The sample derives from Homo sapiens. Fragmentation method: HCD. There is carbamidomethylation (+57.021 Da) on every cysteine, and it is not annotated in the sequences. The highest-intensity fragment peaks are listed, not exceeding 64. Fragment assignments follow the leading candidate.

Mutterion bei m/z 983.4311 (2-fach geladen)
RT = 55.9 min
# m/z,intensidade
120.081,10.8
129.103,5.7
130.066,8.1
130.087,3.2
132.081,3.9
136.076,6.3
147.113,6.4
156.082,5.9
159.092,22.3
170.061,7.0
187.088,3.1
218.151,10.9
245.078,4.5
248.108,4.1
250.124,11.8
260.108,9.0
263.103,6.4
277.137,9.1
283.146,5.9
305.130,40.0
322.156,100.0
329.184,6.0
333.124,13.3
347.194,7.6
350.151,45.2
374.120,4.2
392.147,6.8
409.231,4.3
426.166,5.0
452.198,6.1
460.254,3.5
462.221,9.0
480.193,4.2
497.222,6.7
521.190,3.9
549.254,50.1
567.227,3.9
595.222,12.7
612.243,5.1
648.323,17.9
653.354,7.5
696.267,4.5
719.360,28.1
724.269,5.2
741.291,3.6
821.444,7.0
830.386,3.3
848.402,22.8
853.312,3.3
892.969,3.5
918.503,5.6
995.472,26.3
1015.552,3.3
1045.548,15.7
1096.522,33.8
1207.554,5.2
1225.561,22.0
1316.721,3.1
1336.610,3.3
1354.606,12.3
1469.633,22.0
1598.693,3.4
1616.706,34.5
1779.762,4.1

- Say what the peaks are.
  imm(F) = 120.08, y1-H2O = 129.10, y1-NH3 = 130.09, imm(Y) = 136.08, y1 = 147.11, imm(W) = 159.09, y2 = 218.15, internal DE = 245.08, internal FD = 263.10, a2 = 322.16, y3-H2O = 329.18, y3 = 347.19, b2 = 350.15, internal DEE = 374.12, internal FDE = 392.15, internal YFD = 426.17, y4 = 462.22, b3 = 497.22, internal FDEE = 521.19, y5 = 549.25, b4 = 612.24, y6 = 648.32, y7 = 719.36, b5 = 741.29, y8-H2O = 830.39, y8 = 848.40, y9 = 995.47, y10 = 1096.52, y11-H2O = 1207.55, y11 = 1225.56, y12 = 1354.61, y13 = 1469.63, y14-H2O = 1598.69, y14 = 1616.71, y15 = 1779.76

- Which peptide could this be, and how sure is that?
  WYFDEETFEAVSDEAK
Probability correct: 0.99

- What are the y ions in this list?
  y1, y2, y3, y4, y5, y6, y7, y8, y9, y10, y11, y12, y13, y14 and y15.

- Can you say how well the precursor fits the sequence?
  The calculated m/z equals 983.4231; accordingly, the error equals +8.2 ppm.